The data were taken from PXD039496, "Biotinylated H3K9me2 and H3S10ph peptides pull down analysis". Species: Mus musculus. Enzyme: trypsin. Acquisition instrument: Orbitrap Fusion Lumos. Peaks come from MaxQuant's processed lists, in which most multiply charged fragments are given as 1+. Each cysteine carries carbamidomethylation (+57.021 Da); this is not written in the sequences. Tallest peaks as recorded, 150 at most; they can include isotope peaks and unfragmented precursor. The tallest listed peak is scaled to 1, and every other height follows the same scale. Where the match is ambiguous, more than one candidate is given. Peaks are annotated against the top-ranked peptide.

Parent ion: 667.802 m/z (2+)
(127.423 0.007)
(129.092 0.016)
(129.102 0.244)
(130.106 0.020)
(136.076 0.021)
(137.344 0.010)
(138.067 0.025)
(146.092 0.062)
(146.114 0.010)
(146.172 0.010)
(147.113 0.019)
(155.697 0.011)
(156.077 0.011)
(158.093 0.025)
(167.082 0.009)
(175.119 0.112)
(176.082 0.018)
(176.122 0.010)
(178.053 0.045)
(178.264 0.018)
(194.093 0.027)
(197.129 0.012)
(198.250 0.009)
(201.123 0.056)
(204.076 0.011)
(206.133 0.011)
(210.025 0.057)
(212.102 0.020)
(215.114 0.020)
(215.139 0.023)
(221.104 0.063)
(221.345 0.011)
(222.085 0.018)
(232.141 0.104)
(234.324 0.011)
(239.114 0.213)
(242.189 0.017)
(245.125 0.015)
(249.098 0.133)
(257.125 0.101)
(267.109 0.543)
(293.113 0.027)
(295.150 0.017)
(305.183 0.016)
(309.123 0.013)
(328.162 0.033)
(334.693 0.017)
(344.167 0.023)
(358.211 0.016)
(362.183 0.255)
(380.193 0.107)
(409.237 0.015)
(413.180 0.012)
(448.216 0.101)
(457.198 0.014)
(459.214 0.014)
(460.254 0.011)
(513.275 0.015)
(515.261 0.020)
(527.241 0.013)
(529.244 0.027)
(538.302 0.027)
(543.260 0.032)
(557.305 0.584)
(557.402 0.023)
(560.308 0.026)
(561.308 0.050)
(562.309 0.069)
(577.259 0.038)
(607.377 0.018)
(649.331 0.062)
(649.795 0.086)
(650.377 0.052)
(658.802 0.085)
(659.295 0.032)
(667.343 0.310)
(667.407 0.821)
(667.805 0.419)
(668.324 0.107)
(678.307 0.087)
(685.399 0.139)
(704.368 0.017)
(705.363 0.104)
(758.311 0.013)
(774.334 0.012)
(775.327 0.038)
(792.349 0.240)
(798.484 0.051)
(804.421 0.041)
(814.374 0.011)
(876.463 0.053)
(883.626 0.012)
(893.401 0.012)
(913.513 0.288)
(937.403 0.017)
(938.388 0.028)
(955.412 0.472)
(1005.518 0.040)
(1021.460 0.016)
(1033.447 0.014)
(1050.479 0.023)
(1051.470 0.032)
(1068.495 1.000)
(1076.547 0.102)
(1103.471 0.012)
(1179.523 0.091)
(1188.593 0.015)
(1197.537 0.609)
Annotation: imm. Y = 136.076; y1-17 = 158.093; y1 = 175.119; y1 M+1 = 176.122; y2-17 = 215.114; y2 = 232.141; a2 = 239.114; b2-18 = 249.098; b2 = 267.109; b3-18 = 362.183; b3 = 380.193; y4 = 448.216; a4 = 515.261; b4 = 543.260; y5 = 577.259; parent-18(2+) = 658.802; parent-17(2+) = 659.295; parent(2+) = 667.805; y6 = 678.307; y7-18 = 774.334; y7-17 = 775.327; y7 = 792.349; y8-18 = 937.403; y8-17 = 938.388; y8 = 955.412; y9-18 = 1050.479; y9-17 = 1051.470; y9 = 1068.495; b9 = 1103.471; y10-18 = 1179.523; y10 = 1197.537
Candidates, best first:
- HELYNTESEGR (high)
Calculated monoisotopic mass: 1333.5899 Da
Bonds covered: 9 of 10
Measured neutral mass: 1333.589 Da
Order not shown by the fragments: S8-E9